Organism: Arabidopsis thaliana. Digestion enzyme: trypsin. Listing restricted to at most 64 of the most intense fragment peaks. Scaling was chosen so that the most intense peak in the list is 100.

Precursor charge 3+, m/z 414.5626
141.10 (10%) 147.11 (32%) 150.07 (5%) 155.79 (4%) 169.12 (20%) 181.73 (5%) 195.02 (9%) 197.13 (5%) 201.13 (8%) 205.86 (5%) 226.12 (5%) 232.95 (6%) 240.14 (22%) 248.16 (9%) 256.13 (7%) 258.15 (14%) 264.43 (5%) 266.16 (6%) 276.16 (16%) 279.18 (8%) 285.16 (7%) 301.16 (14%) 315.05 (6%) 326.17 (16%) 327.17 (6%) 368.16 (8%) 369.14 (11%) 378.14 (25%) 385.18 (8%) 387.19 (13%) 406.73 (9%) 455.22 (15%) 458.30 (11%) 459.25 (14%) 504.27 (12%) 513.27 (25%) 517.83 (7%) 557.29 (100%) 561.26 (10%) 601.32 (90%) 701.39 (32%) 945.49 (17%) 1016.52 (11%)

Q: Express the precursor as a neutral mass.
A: Mass (neutral) 1240.666 Da, computed as (m/z − 1.00728) × 3.

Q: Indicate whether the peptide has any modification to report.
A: No modification to report.

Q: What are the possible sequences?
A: KPASEKPVEEK (secure)

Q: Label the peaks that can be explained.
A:
ion	m/z
y10 2+	557.29
y5	601.32
y1	147.11
b5	513.27
y8	945.49
y2	276.16
int. PVE	326.17
int. PVEE	455.22
y5 2+	301.16
y2-H2O	258.15
y3-H2O	387.19
y4	504.27
y9	1016.52
b3-H2O	279.18
int. PASE	385.18
int. PAS	256.13
int. PV	197.13

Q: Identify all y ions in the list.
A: y1, y2, y4, y5, y8, y9 and y10.

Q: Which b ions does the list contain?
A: b5.